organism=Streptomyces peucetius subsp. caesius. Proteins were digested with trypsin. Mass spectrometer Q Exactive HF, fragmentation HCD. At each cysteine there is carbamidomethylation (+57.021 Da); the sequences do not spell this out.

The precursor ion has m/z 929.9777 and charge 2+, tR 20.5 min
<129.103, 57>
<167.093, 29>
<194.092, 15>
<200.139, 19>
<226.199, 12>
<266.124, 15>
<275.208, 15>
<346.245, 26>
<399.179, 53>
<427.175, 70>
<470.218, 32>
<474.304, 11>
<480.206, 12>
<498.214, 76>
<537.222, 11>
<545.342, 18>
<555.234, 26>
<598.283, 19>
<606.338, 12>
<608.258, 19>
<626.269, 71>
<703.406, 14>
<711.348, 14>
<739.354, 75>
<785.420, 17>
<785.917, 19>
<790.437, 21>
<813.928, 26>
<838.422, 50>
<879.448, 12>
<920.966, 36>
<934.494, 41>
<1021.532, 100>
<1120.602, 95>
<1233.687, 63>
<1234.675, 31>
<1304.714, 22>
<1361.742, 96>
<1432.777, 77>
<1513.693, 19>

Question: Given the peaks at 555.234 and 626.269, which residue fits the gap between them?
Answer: It works out to 71.035, which fits alanine (A) (residue mass 71.037).

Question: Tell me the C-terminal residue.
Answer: It is lysine (K).

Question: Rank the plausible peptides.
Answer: {"TMGHAGAIVSGSSGTAQAKK": 0.99}

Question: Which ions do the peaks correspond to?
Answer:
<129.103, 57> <y1-H2O>
<167.093, 29> <unassigned>
<194.092, 15> <unassigned>
<200.139, 19> <AK internal>
<226.199, 12> <unassigned>
<266.124, 15> <GHA internal>
<275.208, 15> <y2>
<346.245, 26> <y3>
<399.179, 53> <a4>
<427.175, 70> <b4>
<470.218, 32> <a5>
<474.304, 11> <y4>
<480.206, 12> <b5-H2O>
<498.214, 76> <b5>
<537.222, 11> <b6-H2O>
<545.342, 18> <y5>
<555.234, 26> <b6>
<598.283, 19> <b14-H2O++>
<606.338, 12> <unassigned>
<608.258, 19> <b7-H2O>
<626.269, 71> <b7>
<703.406, 14> <y7>
<711.348, 14> <unassigned>
<739.354, 75> <b8>
<785.420, 17> <y17++>
<785.917, 19> <y17++ isotope>
<790.437, 21> <y8>
<813.928, 26> <y18++>
<838.422, 50> <b9>
<879.448, 12> <y19++>
<920.966, 36> <p-H2O++>
<934.494, 41> <y10>
<1021.532, 100> <y11>
<1120.602, 95> <y12>
<1233.687, 63> <y13>
<1234.675, 31> <unassigned>
<1304.714, 22> <y14>
<1361.742, 96> <y15>
<1432.777, 77> <y16>
<1513.693, 19> <b17>